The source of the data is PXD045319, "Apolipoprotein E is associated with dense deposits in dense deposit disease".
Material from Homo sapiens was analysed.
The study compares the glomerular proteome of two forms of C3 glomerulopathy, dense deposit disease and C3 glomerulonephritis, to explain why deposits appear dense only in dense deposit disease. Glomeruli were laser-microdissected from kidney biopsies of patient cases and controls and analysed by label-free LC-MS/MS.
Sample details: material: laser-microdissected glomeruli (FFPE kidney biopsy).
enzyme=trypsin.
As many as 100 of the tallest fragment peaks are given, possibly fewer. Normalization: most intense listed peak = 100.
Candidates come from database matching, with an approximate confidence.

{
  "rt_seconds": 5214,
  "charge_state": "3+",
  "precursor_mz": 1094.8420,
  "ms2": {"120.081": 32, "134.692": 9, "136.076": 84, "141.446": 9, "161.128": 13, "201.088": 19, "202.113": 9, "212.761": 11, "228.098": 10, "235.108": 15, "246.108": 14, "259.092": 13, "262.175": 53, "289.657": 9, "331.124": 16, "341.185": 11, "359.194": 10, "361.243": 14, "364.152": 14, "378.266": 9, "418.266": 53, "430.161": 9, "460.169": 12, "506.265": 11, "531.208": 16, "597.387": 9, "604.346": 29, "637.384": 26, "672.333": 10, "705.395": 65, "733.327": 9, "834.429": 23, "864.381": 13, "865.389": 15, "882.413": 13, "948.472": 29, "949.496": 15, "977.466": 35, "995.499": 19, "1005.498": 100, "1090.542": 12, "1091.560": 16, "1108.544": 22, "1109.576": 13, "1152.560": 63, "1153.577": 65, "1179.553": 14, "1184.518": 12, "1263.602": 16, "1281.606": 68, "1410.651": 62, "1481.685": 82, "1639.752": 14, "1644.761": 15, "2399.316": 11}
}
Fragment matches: nothing assigned
Interpretation: no peptide assigned